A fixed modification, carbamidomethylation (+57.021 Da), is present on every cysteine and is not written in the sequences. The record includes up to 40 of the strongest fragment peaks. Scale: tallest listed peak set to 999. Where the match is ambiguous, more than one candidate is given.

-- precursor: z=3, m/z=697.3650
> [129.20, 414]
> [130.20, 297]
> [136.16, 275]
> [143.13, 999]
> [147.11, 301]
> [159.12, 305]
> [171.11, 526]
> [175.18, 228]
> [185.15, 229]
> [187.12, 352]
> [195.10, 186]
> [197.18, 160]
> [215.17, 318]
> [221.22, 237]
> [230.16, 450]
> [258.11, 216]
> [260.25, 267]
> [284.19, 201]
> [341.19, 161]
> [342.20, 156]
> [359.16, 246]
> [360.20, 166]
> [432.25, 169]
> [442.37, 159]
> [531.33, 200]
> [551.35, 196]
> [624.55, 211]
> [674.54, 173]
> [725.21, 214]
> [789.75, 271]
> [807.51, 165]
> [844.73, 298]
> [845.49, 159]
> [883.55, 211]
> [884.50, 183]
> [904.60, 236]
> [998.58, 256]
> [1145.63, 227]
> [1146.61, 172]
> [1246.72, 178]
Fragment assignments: y1-H2O at 129.20; Imm-Y at 136.16; a2 at 143.13; y1 at 147.11; b2 at 171.11; y2 at 260.25; b3 at 284.19; y7++ at 442.37; y4 at 551.35; y11++ at 674.54; y12++ at 725.21; y13++ at 789.75; y7 at 883.55; y8 at 998.58; y9 at 1145.63; y9 iso1 at 1146.61; y10 at 1246.72
Proposed peptide: GLLTQETTTFDGKFYQLK (0.99)
Calculated mass: 2089.0732 Da
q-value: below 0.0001
Measured neutral mass: 2089.073 Da

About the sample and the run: The material is from Mycolicibacterium smegmatis. Sample details: material: whole cells; medium: Middlebrook 7H9; time: mid-exponential phase (OD600 0.8); genotype: wild type. Digestion enzyme: trypsin. Source instrument: Orbitrap Fusion. The fragment scans are low resolution (about ±0.5 m/z).